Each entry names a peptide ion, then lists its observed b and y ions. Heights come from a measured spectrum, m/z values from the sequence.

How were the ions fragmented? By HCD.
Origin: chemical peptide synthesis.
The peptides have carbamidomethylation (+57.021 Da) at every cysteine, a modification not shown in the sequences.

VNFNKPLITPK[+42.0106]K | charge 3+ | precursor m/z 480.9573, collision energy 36
147.113 (rel. 230) <y1>
159.113 (rel. 10) <y2 2+>
207.639 (rel. 20) <y3 2+>
214.119 (rel. 150) <b2>
317.218 (rel. 330) <y2>
414.271 (rel. 1000) <y3>
419.773 (rel. 30) <y7 2+>
475.230 (rel. 20) <b4>
483.821 (rel. 40) <y8 2+>
515.319 (rel. 340) <y4>
628.403 (rel. 80) <y5>
671.398 (rel. 40) <y11 2+>
741.487 (rel. 50) <y6>
813.462 (rel. 20) <b7>
838.540 (rel. 500) <y7>
966.635 (rel. 20) <y8>

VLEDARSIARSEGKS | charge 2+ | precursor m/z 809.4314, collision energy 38
213.160 (rel. 230) <b2>
234.145 (rel. 60) <y2>
291.166 (rel. 50) <y3>
342.202 (rel. 30) <b3>
420.209 (rel. 10) <y4>
457.229 (rel. 30) <b4>
507.241 (rel. 40) <y5>
545.802 (rel. 20) <y10 2+>
556.315 (rel. 80) <b10 2+>
581.320 (rel. 1000) <y11 2+>
599.831 (rel. 30) <b11 2+>
638.834 (rel. 140) <y12 2+>
663.342 (rel. 30) <y6>
664.352 (rel. 140) <b12 2+>
684.367 (rel. 80) <b6>
692.863 (rel. 20) <b13 2+>
734.379 (rel. 60) <y7>
756.910 (rel. 610) <b14 2+>
759.897 (rel. 40) <y14 2+>
771.400 (rel. 30) <b7>
847.463 (rel. 50) <y8>
884.484 (rel. 20) <b8>
934.495 (rel. 170) <y9>
955.521 (rel. 50) <b9>

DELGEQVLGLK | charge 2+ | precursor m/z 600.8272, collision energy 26
147.113 (rel. 70) <y1>
245.077 (rel. 810) <b2>
260.197 (rel. 20) <y2>
317.218 (rel. 190) <y3>
358.161 (rel. 120) <b3>
415.182 (rel. 40) <b4>
430.302 (rel. 120) <y4>
478.792 (rel. 360) <y9 2+>
529.371 (rel. 70) <y5>
544.225 (rel. 30) <b5>
657.429 (rel. 150) <y6>
672.284 (rel. 20) <b6>
771.352 (rel. 40) <b7>
786.472 (rel. 140) <y7>
843.493 (rel. 1000) <y8>
884.436 (rel. 20) <b8>
941.457 (rel. 10) <b9>
956.578 (rel. 390) <y9>
1054.542 (rel. 10) <b10>

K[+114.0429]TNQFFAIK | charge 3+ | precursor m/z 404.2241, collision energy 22
147.113 (rel. 280) <y1>
229.622 (rel. 20) <b3 2+>
239.655 (rel. 60) <y4 2+>
260.197 (rel. 140) <y2>
293.651 (rel. 60) <b4 2+>
313.189 (rel. 50) <y5 2+>
331.234 (rel. 430) <y3>
344.193 (rel. 140) <b2>
367.185 (rel. 30) <b5 2+>
377.218 (rel. 30) <y6 2+>
434.240 (rel. 50) <y7 2+>
458.236 (rel. 140) <b3>
478.302 (rel. 1000) <y4>
586.294 (rel. 440) <b4>
625.371 (rel. 520) <y5>
733.363 (rel. 100) <b5>
753.429 (rel. 160) <y6>
867.472 (rel. 30) <y7>
951.468 (rel. 30) <b7>

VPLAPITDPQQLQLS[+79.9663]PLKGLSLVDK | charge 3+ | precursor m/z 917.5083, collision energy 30
147.113 (rel. 60) <y1>
197.128 (rel. 170) <b2>
262.140 (rel. 90) <y2>
310.213 (rel. 250) <b3>
361.208 (rel. 50) <y3>
381.250 (rel. 620) <b4>
535.334 (rel. 110) <y10 2+>
561.324 (rel. 60) <y5>
675.376 (rel. 40) <y12 2+>
731.430 (rel. 120) <y7>
807.461 (rel. 120) <b8>
859.525 (rel. 50) <y8>
972.532 (rel. 470) <y17 2+>
1030.045 (rel. 70) <y18 2+>
1032.572 (rel. 90) <b10>
1069.662 (rel. 70) <y10>
1080.569 (rel. 200) <y19 2+>
1185.638 (rel. 1000) <y21 2+>
1221.156 (rel. 170) <y22 2+>
1277.698 (rel. 130) <y23 2+>

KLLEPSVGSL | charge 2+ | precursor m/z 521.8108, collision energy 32
132.102 (rel. 1000) <y1>
219.134 (rel. 714) <y2>
242.186 (rel. 55) <b2>
276.155 (rel. 176) <y3>
355.270 (rel. 209) <b3>
375.224 (rel. 121) <y4>
484.313 (rel. 483) <b4>
559.309 (rel. 593) <y6>
668.398 (rel. 517) <b6>
767.466 (rel. 527) <b7>
824.488 (rel. 539) <b8>
911.520 (rel. 385) <b9>

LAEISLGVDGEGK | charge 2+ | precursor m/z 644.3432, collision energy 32
147.113 (rel. 60) <y1>
185.128 (rel. 790) <b2>
204.134 (rel. 180) <y2>
314.171 (rel. 730) <b3>
333.177 (rel. 40) <y3>
390.198 (rel. 310) <y4>
427.255 (rel. 50) <b4>
487.761 (rel. 10) <y10 2+>
505.225 (rel. 280) <y5>
514.287 (rel. 60) <b5>
604.294 (rel. 100) <y6>
661.315 (rel. 790) <y7>
774.399 (rel. 340) <y8>
861.431 (rel. 1000) <y9>
974.515 (rel. 350) <y10>
1103.558 (rel. 230) <y11>
1174.595 (rel. 150) <y12>

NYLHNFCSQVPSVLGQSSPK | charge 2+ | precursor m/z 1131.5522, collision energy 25
244.166 (rel. 80) <y2>
391.198 (rel. 50) <b3>
418.230 (rel. 50) <y4>
528.257 (rel. 160) <b4>
603.310 (rel. 220) <y6>
642.299 (rel. 160) <b5>
716.394 (rel. 80) <y7>
789.368 (rel. 160) <b6>
936.457 (rel. 510) <y17 2+>
949.398 (rel. 70) <b7>
992.999 (rel. 300) <y18 2+>
999.547 (rel. 1000) <y10>
1074.531 (rel. 60) <y19 2+>
1098.615 (rel. 150) <y11>
1164.489 (rel. 170) <b9>
1263.557 (rel. 860) <b10>
1313.706 (rel. 200) <y13>
1473.737 (rel. 160) <y14>
1546.711 (rel. 60) <b13>
1620.805 (rel. 70) <y15>
1734.848 (rel. 80) <y16>

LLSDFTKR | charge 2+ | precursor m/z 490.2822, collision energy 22
227.175 (rel. 250) <b2>
377.198 (rel. 333) <y6 2+>
433.740 (rel. 250) <y7 2+>
753.389 (rel. 1000) <y6>

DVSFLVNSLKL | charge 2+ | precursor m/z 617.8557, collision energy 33
132.102 (rel. 103) <y1>
215.103 (rel. 1000) <b2>
260.197 (rel. 552) <y2>
302.135 (rel. 414) <b3>
373.281 (rel. 103) <y3>
449.203 (rel. 103) <b4>
460.313 (rel. 172) <y4>
562.287 (rel. 138) <b5>
574.356 (rel. 414) <y5>
673.424 (rel. 586) <y6>
786.508 (rel. 586) <y7>
933.577 (rel. 276) <y8>
1020.609 (rel. 793) <y9>

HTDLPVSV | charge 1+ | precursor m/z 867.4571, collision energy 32
205.118 (rel. 40) <y2>
239.114 (rel. 390) <b2>
354.141 (rel. 770) <b3>
401.239 (rel. 280) <y4>
467.225 (rel. 1000) <b4>
514.324 (rel. 60) <y5>
564.278 (rel. 90) <b5>
663.346 (rel. 160) <b6>
750.378 (rel. 80) <b7>

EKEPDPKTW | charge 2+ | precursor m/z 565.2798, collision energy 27
205.097 (rel. 190) <y1>
258.145 (rel. 140) <b2>
306.145 (rel. 250) <y2>
372.190 (rel. 40) <y6 2+>
387.187 (rel. 620) <b3>
434.240 (rel. 40) <y3>
463.235 (rel. 70) <b8 2+>
500.759 (rel. 60) <y8 2+>
531.293 (rel. 1000) <y4>
599.267 (rel. 390) <b5>
743.372 (rel. 910) <y6>
824.415 (rel. 130) <b7>
872.415 (rel. 250) <y7>
925.463 (rel. 90) <b8>

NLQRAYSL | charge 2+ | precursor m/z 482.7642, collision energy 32
132.102 (rel. 310) <y1>
219.134 (rel. 430) <y2>
228.134 (rel. 90) <b2>
256.651 (rel. 40) <b4 2+>
292.169 (rel. 30) <b5 2+>
356.193 (rel. 40) <b3>
512.294 (rel. 150) <b4>
583.331 (rel. 240) <b5>
609.336 (rel. 230) <y5>
737.394 (rel. 1000) <y6>
746.394 (rel. 320) <b6>
833.426 (rel. 170) <b7>
850.478 (rel. 100) <y7>